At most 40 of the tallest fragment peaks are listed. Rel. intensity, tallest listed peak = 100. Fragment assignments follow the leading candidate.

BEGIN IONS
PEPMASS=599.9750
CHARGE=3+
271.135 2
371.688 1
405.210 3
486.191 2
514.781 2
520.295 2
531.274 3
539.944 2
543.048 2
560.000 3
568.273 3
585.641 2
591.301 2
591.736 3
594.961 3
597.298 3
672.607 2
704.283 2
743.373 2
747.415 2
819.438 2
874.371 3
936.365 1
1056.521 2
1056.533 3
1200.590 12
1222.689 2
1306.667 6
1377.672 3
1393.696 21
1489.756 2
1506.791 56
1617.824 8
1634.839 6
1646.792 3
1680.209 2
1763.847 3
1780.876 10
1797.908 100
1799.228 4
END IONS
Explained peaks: 371.688 [y7++], 405.210 [b3], 531.274 [y5], 597.298 [y10++], 1056.521 [y9], 1056.533 [b8], 1306.667 [y11], 1393.696 [y12], 1489.756 [y13-NH3], 1506.791 [y13], 1617.824 [y14-NH3], 1634.839 [y14], 1797.908 [precursor]
Peptide call: YQLSIHK[Lactyl]NPNASEPK 0.90
Mods: lactylation on K7
Elemental formula: C79H124N22O26
Monoisotopic mass: 1796.9057 Da
Share of listed intensity explained: 73%
Bonds covered: 8 of 14
Protein: Sodium/potassium-transporting ATPase subunit alpha-1 (Atp1a1, Q8VDN2)
Location: 488-502
Protein's organism: Mus musculus
Order not shown by the fragments: K7-N8, P9-N10, A11-K15

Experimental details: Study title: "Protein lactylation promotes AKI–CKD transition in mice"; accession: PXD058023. Material from Mus musculus was analysed. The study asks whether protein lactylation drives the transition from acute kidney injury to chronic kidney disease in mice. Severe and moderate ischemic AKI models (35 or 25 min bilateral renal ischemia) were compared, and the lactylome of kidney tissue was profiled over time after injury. The sample: material: kidney. Proteins were cut into peptides with trypsin. Recorded on timsTOF Pro. Where isotope peaks gave a fragment's charge, it was converted to its singly charged m/z.